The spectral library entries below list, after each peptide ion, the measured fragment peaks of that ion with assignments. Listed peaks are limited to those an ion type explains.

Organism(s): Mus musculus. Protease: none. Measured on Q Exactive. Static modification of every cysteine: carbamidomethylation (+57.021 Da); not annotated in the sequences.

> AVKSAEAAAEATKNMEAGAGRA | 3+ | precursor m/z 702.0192
[102.055,8] (imm E)
[143.117,23] (a2)
[171.113,11] (b2)
[201.086,7] (internal-AE)
[230.150,5] (internal-TK)
[272.124,5] (internal-AEA)
[343.160,6] (internal-AEAA)
[386.240,5] (b4)
[431.236,9] (y5)
[502.272,17] (y6)
[631.316,16] (y7)
[645.316,4] (y20^3+)
[762.354,16] (y8)
[876.397,34] (y9)
[1004.490,7] (y10)
[1105.542,11] (y11)
[1176.576,19] (y12)
[1305.620,15] (y13)
[1376.658,15] (y14)
[1447.681,13] (y15)
[1518.725,22] (y16)
[1629.752,6] (y17-H2O)
[1647.767,23] (y17)
[1718.807,28] (y18)
[1787.820,11] (y19-H2O)
[1805.839,88] (y19)
[1915.922,20] (y20-H2O)
[1933.934,100] (y20)
[2032.998,6] (y21)
Estimated probability: 0.99